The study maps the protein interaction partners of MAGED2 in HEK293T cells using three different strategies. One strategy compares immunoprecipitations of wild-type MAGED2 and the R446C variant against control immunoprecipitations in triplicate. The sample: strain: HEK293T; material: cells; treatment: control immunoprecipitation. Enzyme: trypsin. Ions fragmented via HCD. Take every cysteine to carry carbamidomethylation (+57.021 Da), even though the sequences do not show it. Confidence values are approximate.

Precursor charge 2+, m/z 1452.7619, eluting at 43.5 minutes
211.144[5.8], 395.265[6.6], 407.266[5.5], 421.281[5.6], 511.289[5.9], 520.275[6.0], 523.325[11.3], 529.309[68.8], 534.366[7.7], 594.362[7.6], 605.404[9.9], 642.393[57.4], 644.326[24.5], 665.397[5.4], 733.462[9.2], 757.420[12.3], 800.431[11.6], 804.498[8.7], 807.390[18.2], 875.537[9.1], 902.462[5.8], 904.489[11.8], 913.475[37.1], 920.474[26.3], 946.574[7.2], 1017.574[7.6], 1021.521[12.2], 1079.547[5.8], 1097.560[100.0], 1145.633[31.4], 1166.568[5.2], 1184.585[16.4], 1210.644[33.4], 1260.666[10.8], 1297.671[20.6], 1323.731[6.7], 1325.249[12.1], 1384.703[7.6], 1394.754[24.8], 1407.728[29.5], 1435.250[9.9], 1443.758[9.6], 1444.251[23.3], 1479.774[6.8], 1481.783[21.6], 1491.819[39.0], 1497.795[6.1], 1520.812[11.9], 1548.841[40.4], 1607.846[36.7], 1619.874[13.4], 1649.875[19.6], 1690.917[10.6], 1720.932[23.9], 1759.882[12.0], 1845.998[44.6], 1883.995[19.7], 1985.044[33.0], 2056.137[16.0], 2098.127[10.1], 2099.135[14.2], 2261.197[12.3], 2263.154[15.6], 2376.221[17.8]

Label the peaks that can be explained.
[(529.309, "y4"), (642.393, "y5"), (757.420, "y6"), (904.489, "y7"), (1017.574, "y8"), (1145.633, "y9"), (1260.666, "y10"), (1407.728, "y11"), (1520.812, "y12"), (1607.846, "y13"), (1720.932, "y14"), (1883.995, "y15"), (1985.044, "y16"), (2098.127, "y17"), (2261.197, "y18"), (644.326, "b6"), (807.390, "b7"), (920.474, "b8"), (1021.521, "b9"), (1184.585, "b10"), (1297.671, "b11"), (1384.703, "b12"), (1497.795, "b13"), (1759.882, "b15"), (2376.221, "b20"), (511.289, "b5-H2O"), (902.462, "b8-H2O"), (1166.568, "b10-H2O"), (1479.774, "b13-H2O"), (1443.758, "parent-H2O²⁺"), (1444.251, "parent-NH3²⁺"), (211.144, "internal IP"), (520.275, "internal KLDY"), (2099.135, "y17 M+1")]

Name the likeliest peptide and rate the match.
{"ASEKLDYITYLSIFDQLFDIPKER": "99%"}

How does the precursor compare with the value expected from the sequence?
The calculated value is m/z 1452.7551, and the resulting error is +4.7 ppm.

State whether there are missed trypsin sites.
Yes, 2; the enzyme did not cut after K4 and K22.